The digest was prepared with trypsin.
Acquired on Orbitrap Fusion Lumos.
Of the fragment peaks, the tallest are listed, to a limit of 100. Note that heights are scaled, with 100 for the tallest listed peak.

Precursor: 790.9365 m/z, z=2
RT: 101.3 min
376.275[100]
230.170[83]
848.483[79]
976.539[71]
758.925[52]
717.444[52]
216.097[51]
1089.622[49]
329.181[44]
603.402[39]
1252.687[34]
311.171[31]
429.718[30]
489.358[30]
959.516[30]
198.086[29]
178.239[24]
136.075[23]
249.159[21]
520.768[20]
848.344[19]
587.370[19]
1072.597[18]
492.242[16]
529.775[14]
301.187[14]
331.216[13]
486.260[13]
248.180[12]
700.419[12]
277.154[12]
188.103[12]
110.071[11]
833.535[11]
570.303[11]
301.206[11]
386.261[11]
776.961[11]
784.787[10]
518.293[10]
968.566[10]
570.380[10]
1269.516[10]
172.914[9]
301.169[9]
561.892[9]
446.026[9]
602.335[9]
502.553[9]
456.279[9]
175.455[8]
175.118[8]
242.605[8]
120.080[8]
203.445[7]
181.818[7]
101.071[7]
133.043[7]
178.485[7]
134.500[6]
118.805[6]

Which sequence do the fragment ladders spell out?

Taking the precursor at m/z 790.9365 with its charge of 2+, we get a neutral mass of 1579.858 Da.

y series, read from the C-terminus, beginning at water plus a proton (19.018):
y1 376.275: +357.257 = K(+229.16)
y2 489.358: +113.083 = L/I
y3 603.402: +114.044 = N
y4 717.444: +114.042 = N
y5 848.483: +131.039 = M
y6 976.539: +128.056 = Q
y7 1089.622: +113.083 = L/I
y8 1252.687: +163.065 = Y
Gap between the last y ion and the whole peptide (MH+): 328.18 = residues not identified by this step

For the b series, read from the N-terminus and start from a proton (1.007):
b2 216.097: +215.090 = possibly N + T, or Q + S (order not shown)
b3 329.181: +113.084 = L/I
b4 492.242: +163.061 = Y

So far the sequence reads [215.090 Da]LYLQMNNLK(tmt), with masses in place of the unread parts. Mass does not tell L from I, so L stands for either.

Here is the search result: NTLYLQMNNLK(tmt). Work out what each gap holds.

215.090 Da is NT, whose residues add up to 215.091.
Whole peptide: calculated 1579.860 Da, measured 1579.858.

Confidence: very strong, 99%
Fragment ions: 376.275 is y1; 489.358 is y2; 603.402 is y3; 717.444 is y4; 848.483 is y5; 976.539 is y6; 1089.622 is y7; 1252.687 is y8; 216.097 is b2; 329.181 is b3; 492.242 is b4; 700.419 is y4-NH3; 959.516 is y6-NH3; 1072.597 is y7-NH3; 198.086 is b2-H2O; 311.171 is b3-H2O; 188.103 is a2; 301.187 is a3; 249.159 is int LY-CO; 277.154 is int LY; 518.293 is int LYLQ; 101.071 is imm Q; 136.075 is imm Y; 230.170 is intact tag